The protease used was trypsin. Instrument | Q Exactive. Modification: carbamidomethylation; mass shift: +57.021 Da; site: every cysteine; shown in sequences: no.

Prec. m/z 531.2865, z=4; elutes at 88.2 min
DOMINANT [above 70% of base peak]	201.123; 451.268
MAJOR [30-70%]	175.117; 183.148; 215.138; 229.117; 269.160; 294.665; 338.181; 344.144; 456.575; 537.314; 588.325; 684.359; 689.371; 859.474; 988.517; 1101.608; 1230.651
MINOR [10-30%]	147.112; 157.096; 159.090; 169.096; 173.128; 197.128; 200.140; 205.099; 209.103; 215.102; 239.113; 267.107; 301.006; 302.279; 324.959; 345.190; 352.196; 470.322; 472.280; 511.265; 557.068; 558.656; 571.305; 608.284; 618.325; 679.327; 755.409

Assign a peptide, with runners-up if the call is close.
KVDLDLAHQ[+0.9840]IEGLTHLYR
Estimated probability: 0.95

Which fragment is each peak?
175.12  y1
197.13  internal LT-18
201.12  internal DL-28
209.10  internal AH
215.10  internal VD
215.14  internal LT
229.12  internal DL
239.11  internal TH
267.11  internal HQ[+0.9840]
294.67  y4(2+)
338.18  y2
344.14  internal DLD
345.19  y5(2+)
352.20  internal LTH
451.27  y3
456.58  y11(3+)
511.27  b9(2+)
571.31  b5
588.33  y4
684.36  y11(2+)
689.37  y5
859.47  y7
988.52  y8
1101.61  y9
1230.65  y10

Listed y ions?
y1, y2, y3, y4, y5, y7, y8, y9, y10 and y11.

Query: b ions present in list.
b5 and b9.

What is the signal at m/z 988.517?
The identity of the m/z 988.517 peak is y8: the last 8 residues (EGLTHLYR), charge 1+.